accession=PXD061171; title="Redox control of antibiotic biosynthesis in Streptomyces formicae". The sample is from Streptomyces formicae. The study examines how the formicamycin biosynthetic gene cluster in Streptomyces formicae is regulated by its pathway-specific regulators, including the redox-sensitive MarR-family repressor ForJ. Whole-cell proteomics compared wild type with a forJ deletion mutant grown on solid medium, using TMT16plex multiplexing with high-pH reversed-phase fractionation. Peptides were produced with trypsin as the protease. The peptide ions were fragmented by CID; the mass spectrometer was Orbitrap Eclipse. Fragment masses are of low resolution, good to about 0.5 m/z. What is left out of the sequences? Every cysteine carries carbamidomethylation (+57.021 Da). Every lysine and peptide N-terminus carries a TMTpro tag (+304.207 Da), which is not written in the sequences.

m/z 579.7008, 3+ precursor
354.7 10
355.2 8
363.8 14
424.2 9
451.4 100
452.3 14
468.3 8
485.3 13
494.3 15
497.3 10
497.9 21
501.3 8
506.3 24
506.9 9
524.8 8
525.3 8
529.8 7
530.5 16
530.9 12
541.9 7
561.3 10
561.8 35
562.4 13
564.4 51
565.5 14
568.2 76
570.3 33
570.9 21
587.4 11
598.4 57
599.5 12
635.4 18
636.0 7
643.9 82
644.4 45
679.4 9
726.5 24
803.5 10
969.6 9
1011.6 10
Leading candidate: VLIANATWLK
Match confidence: 60%
Measured neutral mass: 1736.081 Da
Assigned peaks:
y1: 451.4
y1 iso1: 452.3
b7-H2O^2: 485.3
b7^2: 494.3
y2: 564.4
y2 iso1: 565.5
b8^2: 587.4
b9^2: 643.9
b7-H2O: 969.6